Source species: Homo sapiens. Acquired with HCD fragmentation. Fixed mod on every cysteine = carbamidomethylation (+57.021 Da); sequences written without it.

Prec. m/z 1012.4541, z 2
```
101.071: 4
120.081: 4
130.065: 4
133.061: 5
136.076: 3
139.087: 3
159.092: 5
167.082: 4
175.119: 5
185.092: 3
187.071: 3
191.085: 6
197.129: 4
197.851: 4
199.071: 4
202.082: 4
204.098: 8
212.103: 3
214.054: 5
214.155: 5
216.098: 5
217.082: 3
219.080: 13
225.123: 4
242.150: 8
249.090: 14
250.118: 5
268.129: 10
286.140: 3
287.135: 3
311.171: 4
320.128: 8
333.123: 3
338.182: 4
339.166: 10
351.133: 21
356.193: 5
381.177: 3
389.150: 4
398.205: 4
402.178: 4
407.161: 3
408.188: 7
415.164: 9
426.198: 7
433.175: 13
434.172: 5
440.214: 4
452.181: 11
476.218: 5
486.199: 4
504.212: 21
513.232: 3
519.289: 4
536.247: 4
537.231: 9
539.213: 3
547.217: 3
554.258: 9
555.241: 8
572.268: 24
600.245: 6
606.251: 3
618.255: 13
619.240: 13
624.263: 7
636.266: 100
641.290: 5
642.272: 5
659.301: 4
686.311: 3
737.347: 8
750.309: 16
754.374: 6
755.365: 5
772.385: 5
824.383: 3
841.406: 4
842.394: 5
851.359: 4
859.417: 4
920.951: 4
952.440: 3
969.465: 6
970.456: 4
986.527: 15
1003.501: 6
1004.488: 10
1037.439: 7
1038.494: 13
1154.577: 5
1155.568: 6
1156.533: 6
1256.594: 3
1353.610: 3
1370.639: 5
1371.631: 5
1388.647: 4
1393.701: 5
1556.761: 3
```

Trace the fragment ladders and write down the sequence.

The neutral mass calculated from the precursor m/z 1012.4541 and charge 2+ is 2022.894 Da.

Reading from the C-terminal end, the y series starts at water plus a proton (19.018):
y1 133.061: +114.043 = N
y2 204.098: +71.037 = A
y3 351.133: +147.035 = M(+15.99)
y4 452.181: +101.048 = T
y5 539.213: +87.032 = S
y6 636.266: +97.053 = P
y7 750.309: +114.043 = N
y8 851.359: +101.050 = T
y9 1037.439: +186.080 = W
From the last y ion to the intact peptide (MH+): 986.46 = a stretch that the mass alone does not identify

Start at 1.007 (a proton) and follow the b series from the N-terminus:
b2 242.150: +241.143 = a gap (could be L/I + Q, in either order)
b3 356.193: +114.043 = N
b5 572.268: +216.075 = a gap (could be D + T, or E + S, in either order)
b6 659.301: +87.033 = S
b7 772.385: +113.084 = L/I
b8 859.417: +87.032 = S
b? 1388.647: +529.230 = a stretch that the mass alone does not identify

From b 859.417, y 1037.439 and the neutral mass: 128.05 = Q

Partial sequence: [241.143 Da]N[216.075 Da]SLSQWTNPSTM(ox)AN. Mass does not tell L from I, so L stands for either.

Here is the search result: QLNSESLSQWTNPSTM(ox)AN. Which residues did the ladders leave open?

QL weighs 241.143, for the gap of 241.143.
SE weighs 216.075, for the gap of 216.075.
Its calculated mass is 2022.895 Da, and the precursor gives 2022.894.

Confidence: secure, 99%
Matched peaks: 101.071 = a1, 133.061 = y1, 159.092 = immonium W, 167.082 = internal-PS-H2O, 185.092 = internal-PS, 187.071 = y2-NH3, 191.085 = internal-M(ox)A-CO, 199.071 = internal-SE-H2O, 202.082 = internal-NS, 204.098 = y2, 212.103 = internal-NP, 214.155 = a2, 216.098 = internal-SQ, 217.082 = internal-SE, 219.080 = internal-M(ox)A, 225.123 = b2-NH3, 242.150 = b2, 249.090 = internal-TM(ox), 268.129 = internal-PST-H2O, 286.140 = internal-PST, 287.135 = y3-CH4SO, 320.128 = internal-TM(ox)A, 333.123 = y3-H2O, 338.182 = b3-H2O, 339.166 = b3-NH3, 351.133 = y3, 356.193 = b3, 402.178 = internal-SQW, 407.161 = internal-STM(ox)A, 426.198 = b4-NH3, 433.175 = internal-PSTM(ox), 434.172 = y4-H2O, 452.181 = y4, 504.212 = internal-PSTM(ox)A, 539.213 = y5, 554.258 = b5-H2O, 555.241 = b5-NH3, 572.268 = b5, 618.255 = y6-H2O, 619.240 = y6-NH3, 636.266 = y6, 641.290 = b6-H2O, 642.272 = b6-NH3, 659.301 = b6, 686.311 = y7-CH4SO, 750.309 = y7, 754.374 = b7-H2O, 755.365 = b7-NH3, 772.385 = b7, 841.406 = b8-H2O, 842.394 = b8-NH3, 851.359 = y8, 859.417 = b8, 969.465 = b9-H2O, 970.456 = b9-NH3, 1037.439 = y9, 1156.533 = b10-NH3, 1256.594 = b11-H2O, 1370.639 = b12-H2O, 1371.631 = b12-NH3, 1388.647 = b12